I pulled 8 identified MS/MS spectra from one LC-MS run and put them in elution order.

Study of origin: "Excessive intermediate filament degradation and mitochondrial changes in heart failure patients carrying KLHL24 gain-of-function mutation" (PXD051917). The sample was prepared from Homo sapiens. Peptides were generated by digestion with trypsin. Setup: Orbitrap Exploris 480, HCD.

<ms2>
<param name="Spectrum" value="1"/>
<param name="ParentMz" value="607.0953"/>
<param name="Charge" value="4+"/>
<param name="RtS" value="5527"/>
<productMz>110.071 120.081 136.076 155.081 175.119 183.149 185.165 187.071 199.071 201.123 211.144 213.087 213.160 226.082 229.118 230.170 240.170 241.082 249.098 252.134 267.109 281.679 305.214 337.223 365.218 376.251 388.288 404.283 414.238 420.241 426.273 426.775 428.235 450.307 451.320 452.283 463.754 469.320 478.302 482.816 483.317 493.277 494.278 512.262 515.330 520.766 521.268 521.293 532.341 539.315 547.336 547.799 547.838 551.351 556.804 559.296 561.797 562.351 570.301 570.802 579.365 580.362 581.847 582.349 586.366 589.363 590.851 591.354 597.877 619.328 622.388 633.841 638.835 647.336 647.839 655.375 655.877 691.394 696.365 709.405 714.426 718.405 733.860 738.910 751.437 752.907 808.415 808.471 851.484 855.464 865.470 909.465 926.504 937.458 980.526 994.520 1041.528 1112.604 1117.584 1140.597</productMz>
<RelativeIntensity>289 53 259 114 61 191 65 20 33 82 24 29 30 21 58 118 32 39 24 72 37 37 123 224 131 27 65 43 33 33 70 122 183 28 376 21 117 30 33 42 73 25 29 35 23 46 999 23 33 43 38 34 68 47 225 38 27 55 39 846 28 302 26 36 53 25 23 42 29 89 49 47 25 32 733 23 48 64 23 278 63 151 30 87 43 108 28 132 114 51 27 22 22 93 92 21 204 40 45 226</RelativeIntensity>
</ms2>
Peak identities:
| m/z | ion |
|---|---|
| 451.320 | y1 +K(+304.21) |
| 580.362 | y2 +E |
| 709.405 | y3 +E |
| 808.471 | y4 +V |
| 376.251 | b1 +(+304.21)-A |
| 532.341 | b3 +GV |
| 589.363 | b4 +G |
| 718.405 | b5 +E |
| 855.464 | b6 +H |
| 428.235 | b6^2+ |
| 926.504 | b7 +A |
| 463.754 | b7^2+ |
| 1041.528 | b8 +D |
| 521.268 | b8^2+ |
| 1140.597 | b9 +V |
| 570.802 | b9^2+ |
| 619.328 | b10^2+ +P |
| 647.839 | b11^2+ +G |
| 696.365 | b12^2+ +P |
| 752.907 | b13^2+ +I |
| 562.351 | y2-H2O |
| 281.679 | y2-H2O^2+ |
| 691.394 | y3-H2O |
| 512.262 | b8-H2O^2+ |
| 561.797 | b9-H2O^2+ |
| 638.835 | b11-H2O^2+ |
| 1112.604 | a9 |
| 155.081 | internal PG |
| 183.149 | internal PI-CO |
| 185.165 | internal IV-CO |
| 187.071 | internal GE |
| 201.123 | internal VE-CO |
| 211.144 | internal PI |
| 213.160 | internal IV |
| 229.118 | internal VE |
| 249.098 | internal EH-H2O |
| 252.134 | internal PGP |
| 267.109 | internal EH |
| 365.218 | internal PGPI |
| 478.302 | internal PGPII |
| 110.071 | imm(H) |
| 305.214 | tag ion |
Matches:
- (+304.21)-AGVGEHADVPGPIIVEEK(+304.21)	almost certain

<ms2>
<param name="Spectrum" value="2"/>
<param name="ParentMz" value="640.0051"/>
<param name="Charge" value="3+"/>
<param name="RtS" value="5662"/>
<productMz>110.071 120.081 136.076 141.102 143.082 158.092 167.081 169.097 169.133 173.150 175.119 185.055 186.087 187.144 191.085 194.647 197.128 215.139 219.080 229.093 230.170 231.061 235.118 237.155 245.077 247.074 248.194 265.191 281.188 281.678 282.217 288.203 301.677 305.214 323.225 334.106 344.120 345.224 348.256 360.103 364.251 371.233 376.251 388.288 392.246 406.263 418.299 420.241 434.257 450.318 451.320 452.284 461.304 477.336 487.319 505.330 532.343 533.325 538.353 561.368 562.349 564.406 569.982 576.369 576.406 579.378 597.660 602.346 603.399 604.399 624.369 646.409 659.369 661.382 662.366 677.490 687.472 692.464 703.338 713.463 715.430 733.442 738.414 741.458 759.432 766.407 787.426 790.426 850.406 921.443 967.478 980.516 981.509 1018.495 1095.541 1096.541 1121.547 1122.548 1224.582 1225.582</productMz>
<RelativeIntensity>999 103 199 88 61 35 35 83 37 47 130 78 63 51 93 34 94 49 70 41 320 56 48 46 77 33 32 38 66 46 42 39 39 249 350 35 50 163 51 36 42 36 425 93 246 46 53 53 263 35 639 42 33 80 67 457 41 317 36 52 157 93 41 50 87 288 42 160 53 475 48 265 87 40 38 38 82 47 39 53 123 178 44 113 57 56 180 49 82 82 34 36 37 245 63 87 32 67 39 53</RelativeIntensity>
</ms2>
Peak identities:
| m/z | ion |
|---|---|
| 175.119 | y1 +R |
| 288.203 | y2 +L |
| 345.224 | y3 +G |
| 703.338 | y6 +NED |
| 850.406 | y7 +F |
| 921.443 | y8 +A |
| 1018.495 | y9 +P |
| 376.251 | b1 +(+304.21)-A |
| 602.346 | b3 +PE |
| 659.369 | b4 +G |
| 787.426 | b5 +Q |
| 158.092 | y1-NH3 |
| 348.256 | a1 |
| 759.432 | a5 |
| 120.081 | imm(F) |
| 305.214 | tag ion |
Matches:
- (+304.21)-APEGQLPAFNEDGLR	almost certain

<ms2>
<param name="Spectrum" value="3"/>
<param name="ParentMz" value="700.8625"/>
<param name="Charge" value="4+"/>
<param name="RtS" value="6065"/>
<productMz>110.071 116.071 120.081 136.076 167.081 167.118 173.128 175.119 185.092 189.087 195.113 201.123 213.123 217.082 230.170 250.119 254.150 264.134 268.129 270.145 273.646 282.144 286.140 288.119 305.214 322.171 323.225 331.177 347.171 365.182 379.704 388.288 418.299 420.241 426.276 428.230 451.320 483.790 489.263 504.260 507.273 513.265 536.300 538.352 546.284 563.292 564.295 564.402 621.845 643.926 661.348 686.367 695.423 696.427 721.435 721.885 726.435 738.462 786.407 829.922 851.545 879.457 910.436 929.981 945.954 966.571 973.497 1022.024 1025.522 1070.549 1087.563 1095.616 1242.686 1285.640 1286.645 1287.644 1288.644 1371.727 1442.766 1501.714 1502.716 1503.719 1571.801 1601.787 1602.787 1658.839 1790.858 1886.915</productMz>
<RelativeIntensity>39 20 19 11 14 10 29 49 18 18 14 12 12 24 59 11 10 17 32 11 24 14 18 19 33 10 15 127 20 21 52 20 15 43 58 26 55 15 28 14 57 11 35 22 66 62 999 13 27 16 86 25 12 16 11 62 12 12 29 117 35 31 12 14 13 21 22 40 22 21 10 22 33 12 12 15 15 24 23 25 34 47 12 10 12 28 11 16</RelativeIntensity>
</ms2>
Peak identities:
| m/z | ion |
|---|---|
| 175.119 | y1 +R |
| 738.462 | y3 +MK(+304.21) |
| 851.545 | y4 +I |
| 426.276 | y4^2+ |
| 966.571 | y5 +D |
| 483.790 | y5^2+ |
| 1095.616 | y6 +E |
| 1242.686 | y7 +F |
| 621.845 | y7^2+ |
| 1371.727 | y8 +E |
| 686.367 | y8^2+ |
| 1442.766 | y9 +A |
| 721.885 | y9^2+ |
| 1571.801 | y10 +E |
| 786.407 | y10^2+ |
| 1658.839 | y11 +S |
| 829.922 | y11^2+ |
| 879.457 | y12^2+ +V |
| 929.981 | y13^2+ +T |
| 973.497 | y14^2+ +S |
| 1022.024 | y15^2+ +P |
| 1070.549 | y16^2+ +P |
| 420.241 | b1 +(+304.21)-D |
| 507.273 | b2 +S |
| 564.295 | b3 +G |
| 661.348 | b4 +P |
| 721.435 | y3-NH3 |
| 489.263 | b2-H2O |
| 546.284 | b3-H2O |
| 1025.522 | b8-H2O |
| 536.300 | a3 |
| 167.081 | internal PS-H2O |
| 167.118 | internal PP-CO |
| 173.128 | internal TV-CO |
| 185.092 | internal PS |
| 189.087 | internal ST |
| 195.113 | internal PP |
| 201.123 | internal TV |
| 217.082 | internal SE |
| 264.134 | internal PPS-H2O |
| 268.129 | internal PST-H2O |
| 282.144 | internal PPS |
| 286.140 | internal PST |
| 288.119 | internal SEA |
| 120.081 | imm(F) |
| 305.214 | tag ion |
Matches:
- (+304.21)-DSGPPPSTVSEAEFEDIMK(+304.21)R	almost certain

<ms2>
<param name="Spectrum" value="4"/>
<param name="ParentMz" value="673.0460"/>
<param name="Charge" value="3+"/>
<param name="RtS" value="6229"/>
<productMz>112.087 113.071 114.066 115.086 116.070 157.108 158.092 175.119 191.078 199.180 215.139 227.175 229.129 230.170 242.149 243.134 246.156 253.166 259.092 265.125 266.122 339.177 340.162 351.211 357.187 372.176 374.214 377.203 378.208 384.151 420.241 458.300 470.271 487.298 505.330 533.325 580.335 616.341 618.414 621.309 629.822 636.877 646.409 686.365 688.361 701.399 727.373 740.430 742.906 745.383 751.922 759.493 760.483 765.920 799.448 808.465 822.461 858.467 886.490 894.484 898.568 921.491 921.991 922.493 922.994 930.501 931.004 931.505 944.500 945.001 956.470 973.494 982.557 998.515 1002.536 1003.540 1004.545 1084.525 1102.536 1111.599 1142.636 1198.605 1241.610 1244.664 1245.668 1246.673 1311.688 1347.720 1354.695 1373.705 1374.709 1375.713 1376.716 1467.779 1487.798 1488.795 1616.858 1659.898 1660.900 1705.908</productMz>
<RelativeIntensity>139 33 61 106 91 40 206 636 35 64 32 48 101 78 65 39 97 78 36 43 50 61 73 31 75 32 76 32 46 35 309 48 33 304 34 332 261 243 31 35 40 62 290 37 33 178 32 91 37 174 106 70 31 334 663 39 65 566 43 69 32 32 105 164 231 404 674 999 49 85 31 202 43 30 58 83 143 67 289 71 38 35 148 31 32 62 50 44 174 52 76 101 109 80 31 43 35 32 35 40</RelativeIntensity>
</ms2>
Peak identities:
| m/z | ion |
|---|---|
| 175.119 | y1 +R |
| 246.156 | y2 +A |
| 374.214 | y3 +Q |
| 487.298 | y4 +L |
| 616.341 | y5 +E |
| 745.383 | y6 +E |
| 858.467 | y7 +L |
| 973.494 | y8 +D |
| 1102.536 | y9 +E |
| 629.822 | y10^2+ +R |
| 686.365 | y11^2+ +L |
| 742.906 | y12^2+ +I |
| 799.448 | y13^2+ +I |
| 420.241 | b1 +(+304.21)-D |
| 533.325 | b2 +I |
| 646.409 | b3 +I |
| 759.493 | b4 +L |
| 458.300 | b5^2+ +R |
| 580.335 | b7^2+ +ED |
| 636.877 | b8^2+ +L |
| 701.399 | b9^2+ +E |
| 765.920 | b10^2+ +E |
| 822.461 | b11^2+ +L |
| 886.490 | b12^2+ +Q |
| 157.108 | y1-H2O |
| 158.092 | y1-NH3 |
| 229.129 | y2-NH3 |
| 357.187 | y3-NH3 |
| 470.271 | y4-NH3 |
| 727.373 | y6-H2O |
| 956.470 | y8-NH3 |
| 1084.525 | y9-H2O |
| 1241.610 | y10-NH3 |
| 621.309 | y10-NH3^2+ |
| 1354.695 | y11-NH3 |
| 1467.779 | y12-NH3 |
| 898.568 | b5-NH3 |
| 1142.636 | b7-NH3 |
| 505.330 | a2 |
| 618.414 | a3 |
| 199.180 | internal II-CO |
| 215.139 | internal LE-CO |
| 227.175 | internal II |
| 242.149 | internal LQ |
| 243.134 | internal LE |
| 259.092 | internal EE |
| 372.176 | internal LEE |
| 112.087 | imm(R-NH3) |
Matches:
- (+304.21)-DIILREDLEELQAR	almost certain

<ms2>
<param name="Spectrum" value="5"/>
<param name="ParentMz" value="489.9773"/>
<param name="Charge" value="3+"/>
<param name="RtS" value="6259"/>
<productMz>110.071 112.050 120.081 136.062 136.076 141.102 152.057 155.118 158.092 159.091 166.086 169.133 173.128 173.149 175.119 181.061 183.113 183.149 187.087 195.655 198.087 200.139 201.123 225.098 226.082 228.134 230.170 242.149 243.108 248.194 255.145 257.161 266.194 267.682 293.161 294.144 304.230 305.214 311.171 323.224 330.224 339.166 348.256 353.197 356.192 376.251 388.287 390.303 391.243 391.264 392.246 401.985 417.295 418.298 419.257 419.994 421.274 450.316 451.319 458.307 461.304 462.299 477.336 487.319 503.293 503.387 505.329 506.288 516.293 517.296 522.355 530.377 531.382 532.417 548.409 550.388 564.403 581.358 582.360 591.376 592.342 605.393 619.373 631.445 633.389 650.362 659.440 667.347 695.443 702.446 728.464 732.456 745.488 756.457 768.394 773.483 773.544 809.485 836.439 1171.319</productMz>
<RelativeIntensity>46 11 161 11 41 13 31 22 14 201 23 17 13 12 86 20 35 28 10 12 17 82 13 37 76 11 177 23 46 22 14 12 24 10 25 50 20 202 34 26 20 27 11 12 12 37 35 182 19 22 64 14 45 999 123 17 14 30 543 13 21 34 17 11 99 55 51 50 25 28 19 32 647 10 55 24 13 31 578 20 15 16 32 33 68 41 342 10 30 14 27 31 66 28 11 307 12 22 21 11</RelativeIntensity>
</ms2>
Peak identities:
| m/z | ion |
|---|---|
| 451.319 | y1 +K(+304.21) |
| 582.360 | y2 +M |
| 695.443 | y3 +I |
| 809.485 | y4 +N |
| 418.298 | b1 +(+304.21)-L |
| 531.382 | b2 +I |
| 659.440 | b3 +Q |
| 773.483 | b4 +N |
| 756.457 | b4-NH3 |
| 390.303 | a1 |
| 503.387 | a2 |
| 631.445 | a3 |
| 745.488 | a4 |
| 200.139 | internal NI-CO |
| 228.134 | internal NI |
| 242.149 | internal IQ |
| 243.108 | internal QN |
| 356.192 | internal IQN |
| 305.214 | tag ion |
Matches:
- (+304.21)-LIQNIMK(+304.21)	almost certain

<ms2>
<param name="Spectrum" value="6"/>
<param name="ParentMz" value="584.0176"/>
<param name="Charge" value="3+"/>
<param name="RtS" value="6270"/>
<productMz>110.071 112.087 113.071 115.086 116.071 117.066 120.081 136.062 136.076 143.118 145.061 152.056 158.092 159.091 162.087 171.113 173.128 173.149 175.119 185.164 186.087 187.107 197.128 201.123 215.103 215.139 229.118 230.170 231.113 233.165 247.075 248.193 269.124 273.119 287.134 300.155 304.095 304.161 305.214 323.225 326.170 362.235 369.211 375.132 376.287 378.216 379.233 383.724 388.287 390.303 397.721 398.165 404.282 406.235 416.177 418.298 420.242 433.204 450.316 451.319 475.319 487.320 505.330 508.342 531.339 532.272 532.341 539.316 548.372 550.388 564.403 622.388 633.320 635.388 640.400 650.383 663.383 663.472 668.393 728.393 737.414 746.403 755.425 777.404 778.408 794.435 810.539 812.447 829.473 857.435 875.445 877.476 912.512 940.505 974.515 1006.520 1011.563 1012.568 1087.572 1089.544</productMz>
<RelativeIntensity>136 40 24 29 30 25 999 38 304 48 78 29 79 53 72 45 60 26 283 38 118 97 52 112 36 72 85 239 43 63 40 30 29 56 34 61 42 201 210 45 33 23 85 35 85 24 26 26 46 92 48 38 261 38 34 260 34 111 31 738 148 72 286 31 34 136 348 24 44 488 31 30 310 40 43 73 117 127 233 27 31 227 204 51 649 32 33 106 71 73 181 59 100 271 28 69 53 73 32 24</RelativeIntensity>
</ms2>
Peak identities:
| m/z | ion |
|---|---|
| 451.319 | y1 +K(+304.21) |
| 550.388 | y2 +V |
| 663.472 | y3 +L |
| 810.539 | y4 +F |
| 418.298 | b1 +(+304.21)-I |
| 505.330 | b2 +S |
| 668.393 | b3 +Y |
| 755.425 | b4 +S |
| 812.447 | b5 +G |
| 940.505 | b6 +Q |
| 1087.572 | b7 +F |
| 487.320 | b2-H2O |
| 650.383 | b3-H2O |
| 737.414 | b4-H2O |
| 794.435 | b5-H2O |
| 390.303 | a1 |
| 640.400 | a3 |
| 912.512 | a6 |
| 273.119 | internal SGQ |
| 120.081 | imm(F) |
| 136.076 | imm(Y) |
| 305.214 | tag ion |
Matches:
- (+304.21)-ISYSGQFLVK(+304.21)	almost certain
Probable co-eluting peptide: (+304.21)-VAGMDVELTVEER (3+, m/z 584.64): y1 175.119, y2 304.161, y3 433.204, b2 475.319, y4 532.272, b3 532.341, y5 633.320, b4 663.383, y6 746.403, b5 778.408, y7 875.445, b6 877.476, y8 974.515, b7 1006.520, y9 1089.544

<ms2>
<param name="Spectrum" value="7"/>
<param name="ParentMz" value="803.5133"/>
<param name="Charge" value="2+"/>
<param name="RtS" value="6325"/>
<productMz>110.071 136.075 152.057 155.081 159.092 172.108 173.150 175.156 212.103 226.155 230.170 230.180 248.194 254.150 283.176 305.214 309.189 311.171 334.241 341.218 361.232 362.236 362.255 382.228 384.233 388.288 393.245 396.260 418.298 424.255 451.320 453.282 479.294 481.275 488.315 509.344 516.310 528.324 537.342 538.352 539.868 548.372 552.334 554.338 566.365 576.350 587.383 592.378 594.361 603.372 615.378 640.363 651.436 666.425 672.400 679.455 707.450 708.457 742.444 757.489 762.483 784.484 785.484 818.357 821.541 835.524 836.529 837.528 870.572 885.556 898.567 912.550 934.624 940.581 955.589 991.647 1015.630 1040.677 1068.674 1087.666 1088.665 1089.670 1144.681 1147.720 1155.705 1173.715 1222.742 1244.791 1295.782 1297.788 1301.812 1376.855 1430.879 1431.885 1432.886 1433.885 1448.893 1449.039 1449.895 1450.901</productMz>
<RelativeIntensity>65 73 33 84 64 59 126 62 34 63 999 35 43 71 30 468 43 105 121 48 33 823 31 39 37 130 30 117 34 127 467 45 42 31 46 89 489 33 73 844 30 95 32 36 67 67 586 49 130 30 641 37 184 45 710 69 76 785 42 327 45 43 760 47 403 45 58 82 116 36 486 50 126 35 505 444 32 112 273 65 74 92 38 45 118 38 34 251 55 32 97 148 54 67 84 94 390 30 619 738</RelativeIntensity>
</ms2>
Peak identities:
| m/z | ion |
|---|---|
| 451.320 | y1 +K(+304.21) |
| 538.352 | y2 +S |
| 651.436 | y3 +I |
| 708.457 | y4 +G |
| 821.541 | y5 +L |
| 934.624 | y6 +L |
| 991.647 | y7 +G |
| 1244.791 | y10 +PGV |
| 362.236 | b1 +(+304.21)-G |
| 516.310 | b3 +PG |
| 615.378 | b4 +V |
| 672.400 | b5 +G |
| 785.484 | b6 +L |
| 898.567 | b7 +L |
| 955.589 | b8 +G |
| 1068.674 | b9 +I |
| 1155.705 | b10 +S |
| 334.241 | a1 |
| 488.315 | a3 |
| 587.383 | a4 |
| 757.489 | a6 |
| 870.572 | a7 |
| 1040.677 | a9 |
| 155.081 | internal PG |
| 254.150 | internal PGV |
| 311.171 | internal PGVG |
| 341.218 | internal GLLG |
| 424.255 | internal PGVGL |
| 537.342 | internal PGVGLL |
| 305.214 | tag ion |
Matches:
- (+304.21)-GPGVGLLGISK(+304.21)	almost certain

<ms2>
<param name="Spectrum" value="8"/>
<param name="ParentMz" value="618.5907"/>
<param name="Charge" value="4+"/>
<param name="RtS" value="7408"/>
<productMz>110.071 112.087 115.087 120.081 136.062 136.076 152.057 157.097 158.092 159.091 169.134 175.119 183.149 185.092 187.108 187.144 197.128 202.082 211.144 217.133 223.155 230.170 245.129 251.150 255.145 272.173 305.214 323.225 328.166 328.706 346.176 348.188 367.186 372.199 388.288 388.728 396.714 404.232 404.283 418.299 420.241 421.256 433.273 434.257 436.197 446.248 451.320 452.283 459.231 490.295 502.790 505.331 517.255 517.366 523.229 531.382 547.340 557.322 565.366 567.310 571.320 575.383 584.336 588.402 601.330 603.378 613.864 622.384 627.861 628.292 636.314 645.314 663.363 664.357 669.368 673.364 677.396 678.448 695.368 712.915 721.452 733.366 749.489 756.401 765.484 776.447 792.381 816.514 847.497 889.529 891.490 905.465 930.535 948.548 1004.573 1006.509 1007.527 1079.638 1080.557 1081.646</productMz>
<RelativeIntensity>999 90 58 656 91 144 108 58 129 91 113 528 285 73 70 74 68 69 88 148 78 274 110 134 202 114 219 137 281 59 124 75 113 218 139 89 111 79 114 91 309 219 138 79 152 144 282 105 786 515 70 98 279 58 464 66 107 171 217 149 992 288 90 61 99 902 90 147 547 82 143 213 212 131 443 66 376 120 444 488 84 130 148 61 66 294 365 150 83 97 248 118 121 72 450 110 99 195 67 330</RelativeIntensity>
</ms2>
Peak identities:
| m/z | ion |
|---|---|
| 175.119 | y1 +R |
| 436.197 | y4 +GGM(+15.99) |
| 523.229 | y5 +S |
| 636.314 | y6 +L |
| 733.366 | y7 +P |
| 367.186 | y7^2+ |
| 420.241 | b1 +(+304.21)-D |
| 567.310 | b2 +F |
| 695.368 | b3 +Q |
| 891.490 | b5 +PV |
| 1004.573 | b6 +L |
| 571.320 | b7^2+ +H |
| 627.861 | b8^2+ +L |
| 677.396 | b9^2+ +V |
| 712.915 | b10^2+ +A |
| 158.092 | y1-NH3 |
| 372.199 | y4-CH4SO |
| 459.231 | y5-CH4SO |
| 669.368 | y7-CH4SO |
| 756.401 | y8-CH4SO |
| 202.082 | internal SGG |
| 421.256 | internal HLVA |
| 110.071 | imm(H) |
| 112.087 | imm(R-NH3) |
| 120.081 | imm(F) |
| 305.214 | tag ion |
Matches:
- (+304.21)-DFQPVLHLVALNSPLSGGM(+15.99)R	almost certain